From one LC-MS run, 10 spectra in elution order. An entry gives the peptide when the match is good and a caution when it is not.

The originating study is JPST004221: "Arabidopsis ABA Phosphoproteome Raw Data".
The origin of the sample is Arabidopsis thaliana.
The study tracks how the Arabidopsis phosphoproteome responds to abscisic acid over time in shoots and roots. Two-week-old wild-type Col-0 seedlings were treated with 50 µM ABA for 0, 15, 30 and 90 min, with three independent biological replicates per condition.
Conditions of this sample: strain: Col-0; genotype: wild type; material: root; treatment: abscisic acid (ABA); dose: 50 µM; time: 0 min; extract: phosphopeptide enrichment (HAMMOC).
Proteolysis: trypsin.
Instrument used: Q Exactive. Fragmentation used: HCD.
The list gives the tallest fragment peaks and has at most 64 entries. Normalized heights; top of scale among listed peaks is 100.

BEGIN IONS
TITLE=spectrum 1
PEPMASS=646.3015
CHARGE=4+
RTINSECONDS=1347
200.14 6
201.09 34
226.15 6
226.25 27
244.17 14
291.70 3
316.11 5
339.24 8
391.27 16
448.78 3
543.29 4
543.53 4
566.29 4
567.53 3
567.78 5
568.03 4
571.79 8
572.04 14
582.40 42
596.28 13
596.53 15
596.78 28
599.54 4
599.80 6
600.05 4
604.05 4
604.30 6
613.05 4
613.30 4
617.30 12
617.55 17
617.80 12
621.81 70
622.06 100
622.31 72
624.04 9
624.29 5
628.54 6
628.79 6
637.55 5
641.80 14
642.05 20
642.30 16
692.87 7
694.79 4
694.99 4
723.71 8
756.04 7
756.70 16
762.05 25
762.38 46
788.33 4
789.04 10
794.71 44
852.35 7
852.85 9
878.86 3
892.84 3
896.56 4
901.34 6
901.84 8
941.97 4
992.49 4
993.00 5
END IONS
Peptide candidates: {"AEN[Deamidated]GKT[Phospho]ADSDKEETEDAKPLKPK": "strong"}
Error: -1.1 ppm; Observed mass: 2581.177 Da; Residues the ladder does not order: G4-S9, D10-K11, E12-E15, A17-K18, P19-K21, P22-K23
Fragment annotation:
- 244.17: y2
- 582.40: y5
- 291.70: y5^2
- 391.27: y7^2
- 896.56: y8
- 448.78: y8^2
- 692.87: y12^2
- 543.29: y14^3
- 794.71: y21^3
- 596.28: y21^4
- 628.54: y22^4
- 201.09: b2
- 316.11: b3
- 901.34: b16^2
- 226.15: y2-H2O
- 941.97: y17-H2O^2
- 992.49: y18-H3PO4^2
- 852.35: b16-H3PO4^2
- 621.81: parent-H3PO4^4
- 641.80: parent-H2O^4
- 642.05: parent-NH3^4
- 339.24: KPL internal
- 596.53: y21^4 M+1
- 622.06: parent-H3PO4^4 M+1
- 622.31: parent-H3PO4^4 M+2
- 628.79: y22^4 M+1
- 642.30: parent-NH3^4 M+1
- 852.85: b16-H3PO4^2 M+1
- 901.84: b16^2 M+1
- 993.00: y18-H3PO4^2 M+1

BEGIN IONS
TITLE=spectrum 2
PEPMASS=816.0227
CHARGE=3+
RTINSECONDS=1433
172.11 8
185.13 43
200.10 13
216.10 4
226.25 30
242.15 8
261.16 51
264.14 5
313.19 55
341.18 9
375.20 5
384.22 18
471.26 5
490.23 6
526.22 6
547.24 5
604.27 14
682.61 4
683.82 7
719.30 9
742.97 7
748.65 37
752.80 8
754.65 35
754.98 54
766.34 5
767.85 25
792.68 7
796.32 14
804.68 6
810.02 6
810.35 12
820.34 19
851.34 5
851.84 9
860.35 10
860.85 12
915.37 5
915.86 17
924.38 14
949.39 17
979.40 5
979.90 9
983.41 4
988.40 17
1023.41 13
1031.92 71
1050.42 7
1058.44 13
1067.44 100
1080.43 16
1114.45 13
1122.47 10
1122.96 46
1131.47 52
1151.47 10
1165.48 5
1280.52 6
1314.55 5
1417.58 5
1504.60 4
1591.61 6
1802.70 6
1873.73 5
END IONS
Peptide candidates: {"AIQASQQQSSHEAMETDNN[Deamidated]NNK": "moderate", "AIQASQQQSSHEAMETDNNN[Deamidated]NK": "very weak"}
Observed mass: 2445.046 Da
Fragment annotation, taking the likeliest candidate:
- 261.16: y2
- 375.20: y3
- 490.23: y4
- 604.27: y5
- 719.30: y6
- 820.34: y7
- 949.39: y8
- 1080.43: y9
- 1151.47: y10
- 1280.52: y11
- 1417.58: y12
- 1504.60: y13
- 752.80: y13^2
- 1591.61: y14
- 796.32: y14^2
- 860.35: y15^2
- 924.38: y16^2
- 988.40: y17^2
- 1031.92: y18^2
- 1067.44: y19^2
- 1131.47: y20^2
- 754.65: y20^3
- 185.13: b2
- 313.19: b3
- 384.22: b4
- 471.26: b5
- 683.82: b13^2
- 851.34: y15-H2O^2
- 851.84: y15-NH3^2
- 915.37: y16-H2O^2
- 915.86: y16-NH3^2
- 979.40: y17-H2O^2
- 979.90: y17-NH3^2
- 1023.41: y18-NH3^2
- 1058.44: y19-H2O^2
- 1122.47: y20-H2O^2
- 1122.96: y20-NH3^2
- 810.02: parent-H2O^3
- 810.35: parent-NH3^3
- 172.11: QA-CO internal
- 200.10: QA internal
- 216.10: SQ internal
- 242.15: IQ internal
- 754.98: y20^3 M+1
- 860.85: y15^2 M+1

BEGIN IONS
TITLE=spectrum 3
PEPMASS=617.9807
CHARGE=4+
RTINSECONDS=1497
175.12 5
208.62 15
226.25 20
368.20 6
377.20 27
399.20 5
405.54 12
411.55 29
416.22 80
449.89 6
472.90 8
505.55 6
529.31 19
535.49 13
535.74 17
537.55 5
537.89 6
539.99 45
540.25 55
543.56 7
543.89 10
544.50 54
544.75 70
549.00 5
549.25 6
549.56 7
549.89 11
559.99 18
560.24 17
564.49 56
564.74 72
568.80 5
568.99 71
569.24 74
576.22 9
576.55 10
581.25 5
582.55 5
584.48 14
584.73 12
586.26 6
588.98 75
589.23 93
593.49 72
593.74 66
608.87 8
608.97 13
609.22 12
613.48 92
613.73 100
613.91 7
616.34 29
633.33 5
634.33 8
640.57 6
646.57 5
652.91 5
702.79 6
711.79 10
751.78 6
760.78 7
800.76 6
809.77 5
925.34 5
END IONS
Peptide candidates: {"EGYRS[Phospho]S[Phospho]DS[Phospho]DERGHHSLPGSR": "weak", "EGY[Phospho]RSS[Phospho]DS[Phospho]DERGHHSLPGSR": "very weak", "EGY[Phospho]RS[Phospho]SDS[Phospho]DERGHHSLPGSR": "very weak", "EGY[Phospho]RS[Phospho]S[Phospho]DSDERGHHSLPGSR": "very weak"}
Observed mass: 2467.894 Da
Fragment annotation, taking the likeliest candidate:
- 175.12: y1
- 416.22: y4
- 208.62: y4^2
- 529.31: y5
- 616.34: y6
- 377.20: y7^2
- 411.55: y11^3
- 449.89: y12^3
- 505.55: y13^3
- 543.89: y14^3
- 399.20: y4-NH3
- 368.20: y7-H2O^2
- 809.77: b13-H3PO4^2
- 593.49: parent-H3PO4^4
- 613.48: parent-H2O^4
- 613.73: parent-NH3^4
- 593.74: parent-H3PO4^4 M+1

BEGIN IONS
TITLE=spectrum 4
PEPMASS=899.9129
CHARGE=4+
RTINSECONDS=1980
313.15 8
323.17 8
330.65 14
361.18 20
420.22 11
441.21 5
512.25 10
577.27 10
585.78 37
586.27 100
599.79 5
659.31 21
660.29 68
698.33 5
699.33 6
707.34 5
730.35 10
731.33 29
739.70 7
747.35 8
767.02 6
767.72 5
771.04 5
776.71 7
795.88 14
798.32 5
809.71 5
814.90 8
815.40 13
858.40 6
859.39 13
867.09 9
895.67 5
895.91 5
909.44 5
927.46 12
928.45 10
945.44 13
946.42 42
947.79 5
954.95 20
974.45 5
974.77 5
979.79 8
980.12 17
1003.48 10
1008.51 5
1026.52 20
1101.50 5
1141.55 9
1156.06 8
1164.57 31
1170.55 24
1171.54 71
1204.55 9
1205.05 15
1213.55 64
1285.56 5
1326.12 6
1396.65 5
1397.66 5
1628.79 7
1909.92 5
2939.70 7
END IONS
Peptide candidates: {"KPVQSENGSVNGNT[Phospho]SKPNSPPPQPQSQAPSN[Deamidated]GER as its M+1 isotope": "strong"}
Organism: Arabidopsis thaliana; Observed mass: 3595.622 Da (M+1 peak); Residues the ladder does not order: K1-S9, N11-S19, P22-Q23, P24-Q25, P29-N31, G32-R34
Fragment annotation:
- 361.18: y3
- 660.29: y6
- 330.65: y6^2
- 731.33: y7
- 859.39: y8
- 946.42: y9
- 1171.54: y11
- 586.27: y11^2
- 1396.65: y13
- 747.35: y14^2
- 795.88: y15^2
- 1285.56: y24^2
- 927.46: b9
- 1026.52: b10
- 577.27: y11-H2O^2
- 909.44: b9-H2O
- 1008.51: b10-H2O
- 1204.55: b23-NH3^2
- 313.15: PQS internal
- 323.17: PPQ internal
- 420.22: PPPQ internal
- 441.21: QPQS internal
- 512.25: PQSQA internal
- 1205.05: b23-NH3^2 M+1
- 1397.66: y13 M+1

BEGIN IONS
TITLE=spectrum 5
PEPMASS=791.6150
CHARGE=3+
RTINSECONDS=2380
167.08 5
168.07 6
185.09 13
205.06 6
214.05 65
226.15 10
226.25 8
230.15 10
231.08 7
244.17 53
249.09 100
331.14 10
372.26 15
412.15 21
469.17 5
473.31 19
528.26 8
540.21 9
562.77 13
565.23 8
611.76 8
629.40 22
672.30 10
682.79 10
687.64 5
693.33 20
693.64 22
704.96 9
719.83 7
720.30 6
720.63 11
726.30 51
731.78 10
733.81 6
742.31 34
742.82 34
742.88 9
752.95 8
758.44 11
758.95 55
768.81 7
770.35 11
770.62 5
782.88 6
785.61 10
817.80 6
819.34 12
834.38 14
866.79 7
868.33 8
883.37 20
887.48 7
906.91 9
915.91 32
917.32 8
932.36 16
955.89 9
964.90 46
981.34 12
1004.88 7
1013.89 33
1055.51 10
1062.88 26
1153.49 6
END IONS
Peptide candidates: {"TM[Oxidation]YGATGDGS[Phospho]S[Phospho]S[Phospho]DEEGVTKPK": "strong"}
Error: +1.1 ppm; Observed mass: 2371.823 Da; Residues the ladder does not order: T1-M2, G7-D13, G16-V17, P20-K21
Fragment annotation:
- 244.17: y2
- 372.26: y3
- 473.31: y4
- 629.40: y6
- 758.44: y7
- 887.48: y8
- 866.79: y15^2
- 917.32: y16^2
- 981.34: y18^2
- 1062.88: y19^2
- 249.09: b2
- 412.15: b3
- 469.17: b4
- 540.21: b5
- 226.15: y2-H2O
- 731.78: y13-H3PO4^2
- 817.80: y15-H3PO4^2
- 868.33: y16-H3PO4^2
- 932.36: y18-H3PO4^2
- 1013.89: y19-H3PO4^2
- 185.09: b2-CH4SO
- 231.08: b2-H2O
- 758.95: parent-H3PO4^3
- 785.61: parent-H2O^3
- 230.15: TK internal

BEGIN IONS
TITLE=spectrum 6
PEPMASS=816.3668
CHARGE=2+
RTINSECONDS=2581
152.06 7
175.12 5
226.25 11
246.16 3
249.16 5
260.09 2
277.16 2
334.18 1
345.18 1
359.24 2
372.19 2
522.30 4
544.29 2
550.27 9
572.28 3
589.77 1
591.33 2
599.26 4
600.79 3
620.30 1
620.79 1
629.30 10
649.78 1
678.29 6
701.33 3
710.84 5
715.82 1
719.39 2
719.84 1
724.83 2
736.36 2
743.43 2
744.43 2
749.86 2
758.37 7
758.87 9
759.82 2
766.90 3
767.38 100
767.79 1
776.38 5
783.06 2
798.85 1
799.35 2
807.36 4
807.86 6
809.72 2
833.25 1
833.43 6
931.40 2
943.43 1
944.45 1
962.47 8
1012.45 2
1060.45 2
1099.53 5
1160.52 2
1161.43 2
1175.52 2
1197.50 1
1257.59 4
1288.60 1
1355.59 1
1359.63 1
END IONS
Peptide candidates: {"LYGTHENQS[Phospho]YLAR": "very strong"}
Error: +3.0 ppm; Organism: Arabidopsis thaliana; Observed mass: 1630.719 Da; Residues the ladder does not order: N7-Q8
Fragment annotation:
- 175.12: y1
- 246.16: y2
- 359.24: y3
- 522.30: y4
- 931.40: y7
- 1060.45: y8
- 1197.50: y9
- 599.26: y9^2
- 649.78: y10^2
- 1355.59: y11
- 678.29: y11^2
- 759.82: y12^2
- 277.16: b2
- 334.18: b3
- 572.28: b5
- 701.33: b6
- 943.43: b8
- 591.33: y5-H3PO4
- 719.39: y6-H3PO4
- 799.35: y6-H2O
- 833.43: y7-H3PO4
- 962.47: y8-H3PO4
- 1099.53: y9-H3PO4
- 550.27: y9-H3PO4^2
- 600.79: y10-H3PO4^2
- 1257.59: y11-H3PO4
- 629.30: y11-H3PO4^2
- 710.84: y12-H3PO4^2
- 1012.45: b9-H3PO4
- 1288.60: b11-H3PO4
- 1359.63: b12-H3PO4
- 249.16: a2
- 544.29: a5
- 767.38: parent-H3PO4^2
- 807.36: parent-H2O^2
- 807.86: parent-NH3^2

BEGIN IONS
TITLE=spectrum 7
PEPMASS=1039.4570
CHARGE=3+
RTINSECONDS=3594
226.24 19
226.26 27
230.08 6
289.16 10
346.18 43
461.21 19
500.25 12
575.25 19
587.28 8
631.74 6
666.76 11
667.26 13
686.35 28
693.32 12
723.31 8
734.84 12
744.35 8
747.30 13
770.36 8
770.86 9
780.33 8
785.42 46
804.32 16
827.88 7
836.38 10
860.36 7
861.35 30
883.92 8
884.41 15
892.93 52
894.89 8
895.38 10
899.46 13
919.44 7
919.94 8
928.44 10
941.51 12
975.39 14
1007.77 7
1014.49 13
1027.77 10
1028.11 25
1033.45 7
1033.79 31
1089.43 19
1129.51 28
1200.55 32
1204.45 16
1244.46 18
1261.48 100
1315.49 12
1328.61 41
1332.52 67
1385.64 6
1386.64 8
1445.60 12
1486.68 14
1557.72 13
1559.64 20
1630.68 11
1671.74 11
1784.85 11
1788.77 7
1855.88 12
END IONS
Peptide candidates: {"DRIDSVVNDDAQGTANLAGDNNGGGDNN[Deamidated]GGGR": "very strong"}
Error: +2.2 ppm; Organism: Arabidopsis thaliana; Observed mass: 3115.349 Da; Residues the ladder does not order: D1-D4, G25-D26, G30-R32
Fragment annotation:
- 289.16: y3
- 346.18: y4
- 461.21: y5
- 575.25: y6
- 747.30: y8
- 804.32: y9
- 861.35: y10
- 975.39: y11
- 1089.43: y12
- 1204.45: y13
- 1261.48: y14
- 1332.52: y15
- 666.76: y15^2
- 1445.60: y16
- 723.31: y16^2
- 1559.64: y17
- 780.33: y17^2
- 1630.68: y18
- 894.89: y20^2
- 500.25: b4
- 587.28: b5
- 686.35: b6
- 785.42: b7
- 899.46: b8
- 1014.49: b9
- 1129.51: b10
- 1200.55: b11
- 1328.61: b12
- 1385.64: b13
- 693.32: b13^2
- 1486.68: b14
- 1557.72: b15
- 1671.74: b16
- 836.38: b16^2
- 1784.85: b17
- 892.93: b17^2
- 1855.88: b18
- 928.44: b18^2
- 1244.46: y14-NH3
- 1315.49: y15-NH3
- 734.84: b14-H2O^2
- 770.36: b15-H2O^2
- 883.92: b17-H2O^2
- 884.41: b17-NH3^2
- 919.44: b18-H2O^2
- 919.94: b18-NH3^2
- 1033.45: parent-H2O^3
- 1033.79: parent-NH3^3
- 230.08: ND internal
- 667.26: y15^2 M+1
- 770.86: b15-H2O^2 M+1
- 1386.64: b13 M+1

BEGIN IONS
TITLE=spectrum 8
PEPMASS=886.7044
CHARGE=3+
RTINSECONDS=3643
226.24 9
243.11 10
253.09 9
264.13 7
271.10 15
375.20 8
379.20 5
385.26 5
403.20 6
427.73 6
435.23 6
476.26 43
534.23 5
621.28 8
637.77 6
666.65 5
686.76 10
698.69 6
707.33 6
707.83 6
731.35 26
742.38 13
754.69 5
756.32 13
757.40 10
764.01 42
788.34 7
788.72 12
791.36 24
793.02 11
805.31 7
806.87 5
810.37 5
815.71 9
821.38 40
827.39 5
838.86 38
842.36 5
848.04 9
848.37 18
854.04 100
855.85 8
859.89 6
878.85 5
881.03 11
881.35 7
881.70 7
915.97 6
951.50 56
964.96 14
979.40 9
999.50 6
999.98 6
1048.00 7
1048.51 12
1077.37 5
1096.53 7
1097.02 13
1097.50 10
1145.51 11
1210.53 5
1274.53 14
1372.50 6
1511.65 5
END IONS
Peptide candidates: {"NSS[Phospho]PPS[Phospho]PLHPAAS[Phospho]HSPPPPQPYR": "weak", "NSS[Phospho]PPS[Phospho]PLHPAASHS[Phospho]PPPPQPYR": "very weak", "NS[Phospho]SPPS[Phospho]PLHPAAS[Phospho]HSPPPPQPYR": "very weak", "NS[Phospho]SPPS[Phospho]PLHPAASHS[Phospho]PPPPQPYR": "very weak"}
Observed mass: 2657.091 Da
Fragment annotation, taking the likeliest candidate:
- 435.23: y3
- 757.40: y6
- 379.20: y6^2
- 427.73: y7^2
- 951.50: y8
- 476.26: y8^2
- 791.36: y14^2
- 859.89: y15^2
- 964.96: y17^2
- 1145.51: y20^2
- 764.01: y20^3
- 1077.37: b9
- 742.38: y14-H3PO4^2
- 915.97: y17-H3PO4^2
- 1048.00: y19-H3PO4^2
- 1096.53: y20-H3PO4^2
- 271.10: b3-H3PO4
- 979.40: b9-H3PO4
- 805.31: b15-H3PO4^2
- 854.04: parent-H3PO4^3
- 881.03: parent-NH3^3
- 1048.51: y19-H3PO4^2 M+1

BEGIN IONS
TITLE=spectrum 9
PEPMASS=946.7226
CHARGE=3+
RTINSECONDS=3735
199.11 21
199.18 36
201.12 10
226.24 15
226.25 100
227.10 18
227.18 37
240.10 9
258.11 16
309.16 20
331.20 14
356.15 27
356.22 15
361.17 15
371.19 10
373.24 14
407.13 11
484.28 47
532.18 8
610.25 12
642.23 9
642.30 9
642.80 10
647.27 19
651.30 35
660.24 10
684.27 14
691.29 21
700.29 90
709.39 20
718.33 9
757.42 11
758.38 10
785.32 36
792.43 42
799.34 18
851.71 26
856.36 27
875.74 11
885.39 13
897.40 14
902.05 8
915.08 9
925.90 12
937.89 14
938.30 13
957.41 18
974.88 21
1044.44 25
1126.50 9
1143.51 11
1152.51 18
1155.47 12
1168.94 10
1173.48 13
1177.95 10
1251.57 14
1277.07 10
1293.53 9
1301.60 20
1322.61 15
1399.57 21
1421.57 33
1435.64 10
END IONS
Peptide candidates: {"ILEQPQT[Phospho]PSS[Phospho]PTPEESTATRS[Phospho]PTGS": "moderate", "ILEQPQT[Phospho]PS[Phospho]SPTPEESTATRS[Phospho]PTGS": "very weak"}
Observed mass: 2837.146 Da
Fragment annotation, taking the likeliest candidate:
- 361.17: y4
- 684.27: y6
- 785.32: y7
- 856.36: y8
- 957.41: y9
- 1044.44: y10
- 1173.48: y11
- 1399.57: y13
- 700.29: y13^2
- 799.34: y15^2
- 974.88: y18^2
- 1177.95: y21^2
- 227.18: b2
- 356.22: b3
- 484.28: b4
- 709.39: b6
- 758.38: y8-H3PO4
- 1155.47: y11-H2O
- 1301.60: y13-H3PO4
- 651.30: y13-H3PO4^2
- 691.29: y13-H2O^2
- 925.90: y18-H3PO4^2
- 1168.94: y21-H2O^2
- 792.43: b7-H3PO4
- 1143.51: b10-H3PO4
- 1421.57: b12-H2O
- 199.18: a2
- 199.11: PT internal
- 227.10: PE internal
- 240.10: EQ-H2O internal
- 258.11: EQ internal
- 356.15: PEE internal
- 371.19: LEQ internal
- 407.13: PQT[Phospho] internal

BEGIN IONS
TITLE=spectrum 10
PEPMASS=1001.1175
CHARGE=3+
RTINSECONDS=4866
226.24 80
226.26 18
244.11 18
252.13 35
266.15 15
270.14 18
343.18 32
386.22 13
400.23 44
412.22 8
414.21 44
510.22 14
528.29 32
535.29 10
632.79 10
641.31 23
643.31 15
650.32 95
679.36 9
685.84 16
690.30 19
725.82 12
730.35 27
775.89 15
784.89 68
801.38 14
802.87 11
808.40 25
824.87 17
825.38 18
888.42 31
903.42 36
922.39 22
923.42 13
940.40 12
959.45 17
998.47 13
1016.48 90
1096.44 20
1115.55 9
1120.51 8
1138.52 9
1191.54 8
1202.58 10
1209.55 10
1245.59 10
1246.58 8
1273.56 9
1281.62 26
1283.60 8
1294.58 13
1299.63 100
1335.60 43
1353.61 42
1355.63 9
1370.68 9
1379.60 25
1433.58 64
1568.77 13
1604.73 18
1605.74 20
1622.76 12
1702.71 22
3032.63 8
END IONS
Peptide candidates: {"WGVAPPAEN[Deamidated]GS[Phospho]ASGAPTAPSVGASASDQPQR": "strong"}
Error: +1.9 ppm; Observed mass: 3000.331 Da; Residues the ladder does not order: W1-G2, P5-A7, G10-A15, P16-T17, P29-R31
Fragment annotation:
- 400.23: y3
- 528.29: y4
- 643.31: y5
- 730.35: y6
- 801.38: y7
- 888.42: y8
- 959.45: y9
- 1016.48: y10
- 1115.55: y11
- 1202.58: y12
- 1299.63: y13
- 650.32: y13^2
- 1370.68: y14
- 685.84: y14^2
- 1568.77: y16
- 784.89: y16^2
- 1294.58: y27^2
- 244.11: b2
- 343.18: b3
- 414.21: b4
- 679.36: b7
- 808.40: b8
- 923.42: b9
- 1433.58: b15
- 1702.71: b18
- 998.47: y10-H2O
- 1281.62: y13-H2O
- 641.31: y13-H2O^2
- 775.89: y16-H2O^2
- 1622.76: y17-NH3
- 1120.51: b12-H3PO4
- 1335.60: b15-H3PO4
- 1604.73: b18-H3PO4
- 386.22: a4
- 252.13: APT-H2O internal
- 266.15: APP internal
- 270.14: APT internal
- 412.22: PSVGA internal
- 510.22: PPAEN[Deamidated] internal
- 1605.74: b18-H3PO4 M+1